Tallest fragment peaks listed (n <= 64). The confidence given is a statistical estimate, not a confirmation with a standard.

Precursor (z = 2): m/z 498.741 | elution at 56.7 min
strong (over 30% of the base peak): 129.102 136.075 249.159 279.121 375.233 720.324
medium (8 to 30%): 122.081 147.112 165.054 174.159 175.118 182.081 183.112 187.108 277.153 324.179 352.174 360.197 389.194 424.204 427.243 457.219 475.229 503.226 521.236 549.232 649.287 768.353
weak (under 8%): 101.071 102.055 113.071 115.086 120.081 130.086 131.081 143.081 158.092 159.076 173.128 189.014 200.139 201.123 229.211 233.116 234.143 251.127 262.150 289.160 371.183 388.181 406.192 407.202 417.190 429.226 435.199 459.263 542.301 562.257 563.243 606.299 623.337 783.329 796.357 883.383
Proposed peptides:
#1 YIASSN[Deamidated]ANR: 0.98
Modifications: deamidation on N6
Formula: C41H65N13O16
Share of listed intensity explained: 33%
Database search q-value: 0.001
From protein: Dual-specificity RNA methyltransferase RlmN (rlmN, Q9KTX3)
Species: Vibrio cholerae
Labelled peaks: 136.075 [Y immonium], 158.092 [y1-NH3], 175.118 [y1], 249.159 [a2], 277.153 [b2], 289.160 [y2], 360.197 [y3], 475.229 [y4], 562.257 [y5], 649.287 [y6], 720.324 [y7]

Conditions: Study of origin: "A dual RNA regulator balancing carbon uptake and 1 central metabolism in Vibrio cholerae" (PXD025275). Species of origin: Vibrio cholerae O1 biovar El Tor str. N16961. Recorded for this sample: material: cell lysate immunoprecipitate; genotype: wild type with SPA-tagged vcdP over-expression plasmid; treatment: anti-FLAG pull-down; medium: LB; time: mid-log phase. The proteins had been digested by trypsin. Data were collected with HCD fragmentation on Q Exactive Plus.